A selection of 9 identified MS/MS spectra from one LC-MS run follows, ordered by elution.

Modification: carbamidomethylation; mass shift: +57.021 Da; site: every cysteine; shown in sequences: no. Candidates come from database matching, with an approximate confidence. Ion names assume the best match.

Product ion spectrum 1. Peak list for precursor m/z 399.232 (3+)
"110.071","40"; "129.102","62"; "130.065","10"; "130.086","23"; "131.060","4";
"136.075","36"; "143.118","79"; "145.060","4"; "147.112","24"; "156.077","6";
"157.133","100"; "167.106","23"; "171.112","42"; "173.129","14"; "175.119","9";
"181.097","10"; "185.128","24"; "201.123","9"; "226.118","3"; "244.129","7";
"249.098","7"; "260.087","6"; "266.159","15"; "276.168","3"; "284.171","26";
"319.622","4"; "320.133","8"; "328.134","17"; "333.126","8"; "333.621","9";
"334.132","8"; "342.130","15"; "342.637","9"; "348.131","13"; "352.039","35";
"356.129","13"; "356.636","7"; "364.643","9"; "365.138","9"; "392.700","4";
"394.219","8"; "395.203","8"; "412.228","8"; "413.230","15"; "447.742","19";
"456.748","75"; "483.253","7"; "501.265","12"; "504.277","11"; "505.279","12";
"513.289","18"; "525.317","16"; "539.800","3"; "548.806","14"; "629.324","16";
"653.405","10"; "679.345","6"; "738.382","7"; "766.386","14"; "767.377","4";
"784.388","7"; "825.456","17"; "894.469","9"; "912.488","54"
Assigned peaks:
147.11	y1 +K
284.17	y2 +H
412.23	y3 +Q
525.32	y4 +L
653.41	y5 +K
825.46	y7 +GD
413.23	y7++
912.49	y8 +S
456.75	y8++
513.29	y9++ +I
548.81	y10++ +A
171.11	b2 +VA
129.10	y1-H2O
130.09	y1-NH3
266.16	y2-H2O
394.22	y3-H2O
395.20	y3-NH3
894.47	y8-H2O
447.74	y8-H2O++
504.28	y9-H2O++
539.80	y10-H2O++
143.12	a2
145.06	internal SG
157.13	internal AI-CO
173.13	internal IS-CO
185.13	internal AI
201.12	internal IS
244.13	internal DK
260.09	internal SGD
110.07	immonium H
Suggested sequence: VAISGDKLQHK (prob. 99%)

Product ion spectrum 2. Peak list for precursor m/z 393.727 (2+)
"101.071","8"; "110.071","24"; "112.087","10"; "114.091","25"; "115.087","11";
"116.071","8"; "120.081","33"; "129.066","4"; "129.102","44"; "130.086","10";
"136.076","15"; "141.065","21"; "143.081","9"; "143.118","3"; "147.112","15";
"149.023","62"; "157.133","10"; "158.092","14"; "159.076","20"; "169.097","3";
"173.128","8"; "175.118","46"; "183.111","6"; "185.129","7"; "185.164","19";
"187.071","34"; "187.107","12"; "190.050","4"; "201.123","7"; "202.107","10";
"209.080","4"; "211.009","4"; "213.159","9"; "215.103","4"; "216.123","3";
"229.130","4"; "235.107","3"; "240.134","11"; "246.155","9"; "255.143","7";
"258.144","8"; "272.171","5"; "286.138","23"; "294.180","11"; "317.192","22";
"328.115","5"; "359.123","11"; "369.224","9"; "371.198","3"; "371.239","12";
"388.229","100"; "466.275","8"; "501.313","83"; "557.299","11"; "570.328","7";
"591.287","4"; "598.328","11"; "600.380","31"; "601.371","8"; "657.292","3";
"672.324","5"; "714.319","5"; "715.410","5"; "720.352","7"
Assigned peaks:
175.12	y1 +R
246.16	y2 +A
317.19	y3 +A
388.23	y4 +A
501.31	y5 +L
600.38	y6 +V
715.41	y7 +D
187.07	b2 +AD
286.14	b3 +V
158.09	y1-NH3
229.13	y2-NH3
159.08	a2
258.14	a3
115.09	internal AA-CO
143.08	internal AA
157.13	internal LA-CO
185.13	internal LA
185.16	internal VL-CO
187.11	internal DV-CO
213.16	internal VL
215.10	internal DV
112.09	immonium R-NH3
Suggested sequence: ADVLAAAR (prob. 99%)

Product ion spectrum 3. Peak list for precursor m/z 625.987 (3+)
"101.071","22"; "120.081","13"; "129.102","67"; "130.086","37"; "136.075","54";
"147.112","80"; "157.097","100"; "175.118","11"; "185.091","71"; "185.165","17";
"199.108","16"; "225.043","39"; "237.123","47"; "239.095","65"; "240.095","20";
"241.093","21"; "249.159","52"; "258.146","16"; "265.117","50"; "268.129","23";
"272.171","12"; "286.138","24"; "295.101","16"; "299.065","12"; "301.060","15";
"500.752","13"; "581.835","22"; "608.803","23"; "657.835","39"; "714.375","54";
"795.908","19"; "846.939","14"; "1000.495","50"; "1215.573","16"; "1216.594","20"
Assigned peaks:
147.11	y1 +K
1000.50	y9
500.75	y9++
1215.57	y11 +SQ
657.84	y12++ +V
714.38	y13++ +I
795.91	y14++ +Y
185.09	b2 +SP
286.14	b3 +T
129.10	y1-H2O
130.09	y1-NH3
268.13	b3-H2O
157.10	a2
258.15	a3
199.11	internal PT
237.12	internal TY-CO
265.12	internal TY
101.07	immonium Q
136.08	immonium Y
Suggested sequence: SPTYIVSQPDRDGIAEK (prob. 90%)

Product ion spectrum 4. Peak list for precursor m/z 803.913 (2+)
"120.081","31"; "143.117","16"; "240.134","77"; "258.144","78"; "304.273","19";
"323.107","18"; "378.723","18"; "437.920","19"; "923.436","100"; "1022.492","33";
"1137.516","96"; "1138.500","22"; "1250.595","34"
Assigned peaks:
923.44	y9
1022.49	y10 +V
1137.52	y11 +D
1250.60	y12 +L
258.14	b3 +VSA
240.13	b3-H2O
Suggested sequence: VSAVLDVGANSGQYAR (prob. 90%)

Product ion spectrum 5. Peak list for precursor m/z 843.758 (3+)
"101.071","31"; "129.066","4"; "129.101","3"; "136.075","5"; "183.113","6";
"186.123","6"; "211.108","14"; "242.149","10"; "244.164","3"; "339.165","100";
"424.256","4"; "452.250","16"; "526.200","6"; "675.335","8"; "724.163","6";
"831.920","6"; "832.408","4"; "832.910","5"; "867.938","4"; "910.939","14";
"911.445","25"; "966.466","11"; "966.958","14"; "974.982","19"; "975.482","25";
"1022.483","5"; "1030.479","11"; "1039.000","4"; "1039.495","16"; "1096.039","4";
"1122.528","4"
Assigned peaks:
867.94	y16++
911.45	y17++ +S
975.48	y18++ +Q
1039.50	y19++ +Q
1096.04	y20++ +L
211.11	b2 +(-17.03)-QV
339.17	b3 +Q
452.25	b4 +L
129.10	y1-H2O
966.47	y18-H2O++
966.96	y18-NH3++
183.11	a2
424.26	a4
242.15	internal QL
101.07	immonium Q
Suggested sequence: (-17.03)-QVQLQQSGTELVWPGTSVTLSCK (prob. 90%)

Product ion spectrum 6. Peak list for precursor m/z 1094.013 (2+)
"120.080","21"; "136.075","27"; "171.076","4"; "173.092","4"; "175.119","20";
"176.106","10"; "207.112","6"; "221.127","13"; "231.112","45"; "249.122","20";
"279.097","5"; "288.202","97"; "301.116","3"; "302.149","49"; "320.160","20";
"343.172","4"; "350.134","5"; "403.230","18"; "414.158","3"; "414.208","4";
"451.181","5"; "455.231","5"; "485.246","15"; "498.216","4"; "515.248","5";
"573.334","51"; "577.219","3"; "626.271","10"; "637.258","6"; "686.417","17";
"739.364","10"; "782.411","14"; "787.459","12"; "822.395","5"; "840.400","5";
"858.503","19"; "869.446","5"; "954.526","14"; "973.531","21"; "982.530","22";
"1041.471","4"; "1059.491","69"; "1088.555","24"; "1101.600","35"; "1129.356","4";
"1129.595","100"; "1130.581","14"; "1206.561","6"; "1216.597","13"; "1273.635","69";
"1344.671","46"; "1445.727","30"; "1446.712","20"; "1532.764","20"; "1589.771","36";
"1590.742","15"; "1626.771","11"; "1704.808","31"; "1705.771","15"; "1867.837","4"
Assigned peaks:
175.12	y1 +R
288.20	y2 +L
403.23	y3 +D
573.33	y5 +GL
686.42	y6 +L
787.46	y7 +T
858.50	y8 +A
973.53	y9 +D
1088.56	y10 +D
1273.64	y12 +GQ
1344.67	y13 +A
1445.73	y14 +T
1532.76	y15 +S
1589.77	y16 +G
1704.81	y17 +D
249.12	b2 +FT
320.16	b3 +A
231.11	b2-H2O
302.15	b3-H2O
637.26	b6-H2O
221.13	a2
173.09	internal TA
279.10	internal YD
301.12	internal GQD
350.13	internal AYD
451.18	internal TAYD
120.08	immonium F
136.08	immonium Y
Suggested sequence: FTAYDGSTAGQDDATLGLDLR (prob. 99%)

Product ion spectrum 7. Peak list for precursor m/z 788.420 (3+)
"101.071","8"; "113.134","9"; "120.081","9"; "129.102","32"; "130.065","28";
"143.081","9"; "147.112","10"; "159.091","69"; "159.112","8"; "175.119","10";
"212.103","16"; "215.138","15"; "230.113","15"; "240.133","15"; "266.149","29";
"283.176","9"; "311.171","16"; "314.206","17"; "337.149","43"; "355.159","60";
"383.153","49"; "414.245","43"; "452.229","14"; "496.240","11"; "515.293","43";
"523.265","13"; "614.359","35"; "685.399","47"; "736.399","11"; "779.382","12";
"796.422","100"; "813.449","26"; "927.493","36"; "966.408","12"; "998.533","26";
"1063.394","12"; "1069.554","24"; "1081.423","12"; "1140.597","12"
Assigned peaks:
175.12	y1 +R
414.25	y4 +PAA
515.29	y5 +T
614.36	y6 +V
685.40	y7 +A
813.45	y8 +Q
927.49	y9 +N
998.53	y10 +A
1069.55	y11 +A
1140.60	y12 +A
796.42	y16++
143.08	b2 +AA
230.11	b3 +S
212.10	b3-H2O
311.17	b4-H2O
240.13	internal PAA
266.15	internal PPA
452.23	internal PPAW
523.27	internal PPAWA
101.07	immonium Q
159.09	immonium W
Suggested sequence: AASVGSLSVPPAWAAANQAVTPAAR (prob. 99%)

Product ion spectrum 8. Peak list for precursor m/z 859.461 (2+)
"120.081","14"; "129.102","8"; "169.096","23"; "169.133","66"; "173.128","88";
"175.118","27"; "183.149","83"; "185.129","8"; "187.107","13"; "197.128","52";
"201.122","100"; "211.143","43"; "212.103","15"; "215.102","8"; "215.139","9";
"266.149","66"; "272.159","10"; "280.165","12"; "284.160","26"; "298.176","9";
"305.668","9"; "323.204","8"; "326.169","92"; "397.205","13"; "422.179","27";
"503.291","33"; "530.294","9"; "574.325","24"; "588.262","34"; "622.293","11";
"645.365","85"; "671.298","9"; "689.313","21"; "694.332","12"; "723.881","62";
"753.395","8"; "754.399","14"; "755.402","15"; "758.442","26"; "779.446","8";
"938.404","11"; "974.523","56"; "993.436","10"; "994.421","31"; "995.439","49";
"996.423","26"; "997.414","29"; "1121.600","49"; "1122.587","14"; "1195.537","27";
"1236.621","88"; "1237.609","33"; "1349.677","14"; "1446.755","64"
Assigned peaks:
175.12	y1 +R
503.29	y4 +SIQ
574.33	y5 +A
645.37	y6 +A
758.44	y7 +I
974.52	y9 +DT
1121.60	y10 +F
1236.62	y11 +D
1446.76	y13 +PL
723.88	y13++
201.12	b2 +SL
272.16	b3 +A
173.13	a2
169.10	internal AP
183.15	internal PL-CO
185.13	internal LA
197.13	internal TI-H2O
211.14	internal PL
215.14	internal TI
326.17	internal PLD
397.21	internal APLD
588.26	internal PLDFD
689.31	internal PLDFDT
120.08	immonium F
Suggested sequence: SLAPLDFDTIAASIQR (prob. 99%)

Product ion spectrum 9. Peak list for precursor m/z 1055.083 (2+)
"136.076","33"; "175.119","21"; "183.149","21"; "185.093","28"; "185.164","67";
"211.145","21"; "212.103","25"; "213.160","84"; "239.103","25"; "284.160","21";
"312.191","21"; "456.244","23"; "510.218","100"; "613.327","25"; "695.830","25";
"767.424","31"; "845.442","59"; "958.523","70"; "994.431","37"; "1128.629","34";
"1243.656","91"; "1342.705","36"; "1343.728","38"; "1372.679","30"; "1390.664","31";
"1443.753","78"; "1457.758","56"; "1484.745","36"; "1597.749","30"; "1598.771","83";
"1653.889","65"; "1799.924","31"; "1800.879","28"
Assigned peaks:
175.12	y1 +R
845.44	y8
958.52	y9 +I
1128.63	y11 +AV
1243.66	y12 +D
1342.71	y13 +V
1443.75	y14 +T
1653.89	y16 +PL
213.16	b2 +LV
456.24	b5 +AGD
767.42	b8 +PLT
613.33	y12-H2O++
185.16	a2
183.15	internal PL-CO
211.15	internal PL
312.19	internal PLT
Suggested sequence: LVAGDPLTVDAVISEVNAVAR (prob. 90%)

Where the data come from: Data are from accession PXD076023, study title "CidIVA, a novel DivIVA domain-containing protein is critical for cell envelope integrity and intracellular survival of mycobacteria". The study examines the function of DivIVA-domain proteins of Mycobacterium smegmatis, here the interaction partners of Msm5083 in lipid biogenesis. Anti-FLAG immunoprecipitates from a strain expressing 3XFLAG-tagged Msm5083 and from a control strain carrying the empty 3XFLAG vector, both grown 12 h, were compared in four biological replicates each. Recorded for this sample: organism: Mycobacterium smegmatis; material: cell lysate immunoprecipitate; treatment: anti-FLAG pull-down; time: 12 h growth. Proteins were cut into peptides with trypsin. Note that the data were acquired on orbitrap with HCD fragmentation.